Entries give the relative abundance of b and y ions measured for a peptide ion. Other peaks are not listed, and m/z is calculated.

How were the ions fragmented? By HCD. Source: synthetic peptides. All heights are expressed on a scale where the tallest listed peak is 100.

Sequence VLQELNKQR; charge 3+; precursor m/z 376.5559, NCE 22
175.119 (2) (y1)
213.160 (10) (b2)
216.140 (1) (y3²⁺)
273.161 (1) (y4²⁺)
303.178 (3) (y2)
329.703 (2) (y5²⁺)
341.218 (1) (b3)
394.225 (7) (y6²⁺)
431.272 (2) (y3)
458.254 (71) (y7²⁺)
470.261 (1) (b4)
514.796 (100) (y8²⁺)
545.315 (4) (y4)
658.399 (6) (y5)
787.442 (7) (y6)
915.501 (1) (y7)

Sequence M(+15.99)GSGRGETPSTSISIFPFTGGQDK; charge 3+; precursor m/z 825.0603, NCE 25
147.113 (2) (y1)
390.198 (2) (y3)
425.209 (13) (y8²⁺)
445.195 (1) (b9²⁺)
447.220 (2) (y4)
488.711 (4) (b10²⁺)
498.743 (17) (y9²⁺)
504.241 (5) (y5)
539.235 (7) (b11²⁺)
555.285 (3) (y10²⁺)
582.751 (16) (b12²⁺)
605.289 (8) (y6)
639.293 (8) (b13²⁺)
682.809 (31) (b14²⁺)
691.283 (4) (b7)
739.351 (5) (b15²⁺)
752.357 (5) (y7)
792.331 (18) (b8)
812.885 (9) (b16²⁺)
841.425 (2) (y16²⁺)
849.410 (100) (y8)
976.415 (4) (b10)
996.479 (55) (y9)
1077.463 (3) (b11)
1109.563 (15) (y10)
1164.495 (7) (b12)
1196.595 (32) (y11)
1277.579 (4) (b13)
1309.679 (3) (y12)
1477.695 (4) (b15)
1624.764 (2) (b16)

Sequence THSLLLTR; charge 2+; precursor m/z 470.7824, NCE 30
175.119 (20) (y1)
239.114 (65) (b2)
276.167 (2) (y2)
326.146 (6) (b3)
389.251 (10) (y3)
420.259 (35) (y7²⁺)
502.335 (10) (y4)
615.419 (18) (y5)
702.451 (100) (y6)

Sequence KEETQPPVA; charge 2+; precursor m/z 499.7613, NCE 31
189.123 (2) (y2)
258.145 (2) (b2)
286.176 (16) (y3)
308.650 (14) (b5²⁺)
357.177 (17) (b6²⁺)
383.229 (53) (y4)
387.187 (3) (b3)
405.703 (4) (b7²⁺)
455.237 (1) (b8²⁺)
488.235 (3) (b4)
616.294 (100) (b5)
713.346 (16) (b6)
909.468 (4) (b8)

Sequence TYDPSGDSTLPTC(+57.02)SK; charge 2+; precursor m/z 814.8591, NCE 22
147.113 (1) (y1)
234.145 (2) (y2)
265.118 (11) (b2)
380.145 (30) (b3)
394.175 (2) (y3)
477.198 (1) (b4)
495.223 (2) (y4)
564.230 (1) (b5)
592.276 (49) (y5)
621.251 (2) (b6)
625.290 (100) (y12²⁺)
682.804 (59) (y13²⁺)
705.360 (6) (y6)
736.278 (3) (b7)
764.335 (2) (y14²⁺)
806.408 (3) (y7)
823.310 (1) (b8)
893.440 (9) (y8)
924.358 (2) (b9)
1008.467 (4) (y9)
1037.442 (17) (b10)
1065.488 (8) (y10)
1152.520 (7) (y11)
1249.573 (44) (y12)
1364.600 (22) (y13)
1482.605 (1) (b14)

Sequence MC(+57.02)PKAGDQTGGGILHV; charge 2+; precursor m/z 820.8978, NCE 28
255.145 (70) (y2)
292.078 (33) (b2)
368.229 (17) (y3)
588.263 (20) (b5)
675.362 (100) (y14²⁺)
753.425 (10) (y8)
755.378 (27) (y15²⁺)
762.358 (22) (b15²⁺)
1053.532 (27) (y11)
1124.569 (34) (y12)
1273.566 (9) (b13)
1349.717 (50) (y14)
1386.650 (22) (b14)